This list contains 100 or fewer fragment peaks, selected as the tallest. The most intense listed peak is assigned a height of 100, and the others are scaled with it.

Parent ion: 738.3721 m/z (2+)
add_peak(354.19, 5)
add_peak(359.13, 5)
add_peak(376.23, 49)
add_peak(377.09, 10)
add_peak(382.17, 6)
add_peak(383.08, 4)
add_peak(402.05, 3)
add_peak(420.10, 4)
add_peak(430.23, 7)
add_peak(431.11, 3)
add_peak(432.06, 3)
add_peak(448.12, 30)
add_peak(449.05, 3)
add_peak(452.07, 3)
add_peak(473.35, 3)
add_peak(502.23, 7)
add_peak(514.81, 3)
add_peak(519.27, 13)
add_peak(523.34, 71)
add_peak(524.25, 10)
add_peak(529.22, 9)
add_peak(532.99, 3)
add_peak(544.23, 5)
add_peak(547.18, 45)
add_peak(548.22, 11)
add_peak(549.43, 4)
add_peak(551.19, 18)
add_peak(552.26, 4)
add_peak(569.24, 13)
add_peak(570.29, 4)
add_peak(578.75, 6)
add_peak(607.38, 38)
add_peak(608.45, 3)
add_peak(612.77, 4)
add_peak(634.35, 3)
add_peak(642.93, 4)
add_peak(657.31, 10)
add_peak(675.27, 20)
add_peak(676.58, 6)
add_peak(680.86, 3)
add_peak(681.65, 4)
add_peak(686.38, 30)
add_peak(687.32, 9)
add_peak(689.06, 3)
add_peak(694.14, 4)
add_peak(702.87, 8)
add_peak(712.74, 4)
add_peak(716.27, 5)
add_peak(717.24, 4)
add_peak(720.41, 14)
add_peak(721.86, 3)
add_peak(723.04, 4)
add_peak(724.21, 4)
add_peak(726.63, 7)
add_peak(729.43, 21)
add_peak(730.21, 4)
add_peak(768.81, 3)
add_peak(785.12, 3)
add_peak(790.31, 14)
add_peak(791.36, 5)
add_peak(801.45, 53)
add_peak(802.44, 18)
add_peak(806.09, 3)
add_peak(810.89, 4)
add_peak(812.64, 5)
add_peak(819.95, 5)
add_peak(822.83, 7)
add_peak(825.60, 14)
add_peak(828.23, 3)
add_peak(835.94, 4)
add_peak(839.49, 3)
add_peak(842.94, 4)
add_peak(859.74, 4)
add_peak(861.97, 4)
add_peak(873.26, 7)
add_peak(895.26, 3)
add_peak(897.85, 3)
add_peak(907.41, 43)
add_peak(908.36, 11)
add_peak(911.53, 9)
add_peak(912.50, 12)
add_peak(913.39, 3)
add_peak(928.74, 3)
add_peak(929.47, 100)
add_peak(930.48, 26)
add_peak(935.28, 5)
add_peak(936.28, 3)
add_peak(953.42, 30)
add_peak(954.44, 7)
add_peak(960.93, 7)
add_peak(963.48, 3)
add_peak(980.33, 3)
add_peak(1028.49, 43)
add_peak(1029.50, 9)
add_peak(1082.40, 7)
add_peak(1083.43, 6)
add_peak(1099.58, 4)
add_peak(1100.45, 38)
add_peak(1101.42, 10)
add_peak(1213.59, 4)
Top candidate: DFGGAVQDYFK(+229.16)
Estimated confidence: 99%
Elemental formula: C66[13C]4H99N14[15N]O20 | Error: +0.1 ppm | Matched intensity: 69% | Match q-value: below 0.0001 | Source protein: tRNA (guanine(6)-N(2))-methyltransferase THUMP3 (THUMPD3, Q9BV44) | Position in protein: 248-258 | Species: Homo sapiens
Assigned peaks: 376.23 -> y1, 377.09 -> b4, 430.23 -> b5-H2O, 431.11 -> b5-H2O isotope, 448.12 -> b5, 449.05 -> b5 isotope, 519.27 -> a6, 523.34 -> y2, 524.25 -> y2 isotope, 529.22 -> b6-H2O, 547.18 -> b6, 548.22 -> b6 isotope, 607.38 -> y9^2, 657.31 -> b7-H2O, 675.27 -> b7, 686.38 -> y3, 687.32 -> y3 isotope, 729.43 -> prec-H2O^2, 790.31 -> b8, 791.36 -> b8 isotope, 801.45 -> y4, 802.44 -> y4 isotope, 911.53 -> y5-H2O, 912.50 -> y5-NH3, 913.39 -> y5-NH3 isotope, 929.47 -> y5, 930.48 -> y5 isotope, 935.28 -> b9-H2O, 953.42 -> b9, 954.44 -> b9 isotope, 1028.49 -> y6, 1029.50 -> y6 isotope, 1082.40 -> b10-H2O, 1099.58 -> y7, 1100.45 -> b10, 1101.42 -> b10 isotope, 1213.59 -> y9

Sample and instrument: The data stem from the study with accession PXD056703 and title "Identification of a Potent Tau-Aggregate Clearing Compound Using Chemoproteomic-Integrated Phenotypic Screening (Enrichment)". The sample material stems from Homo sapiens. Sample details: strain: SH-SY5Y; material: cell lysate; extract: streptavidin enrichment of probe-labelled proteins. For digestion, trypsin was used. Acquisition details: instrument Orbitrap Fusion Lumos, fragmentation CID. Fragment m/z values are accurate only to about 0.5.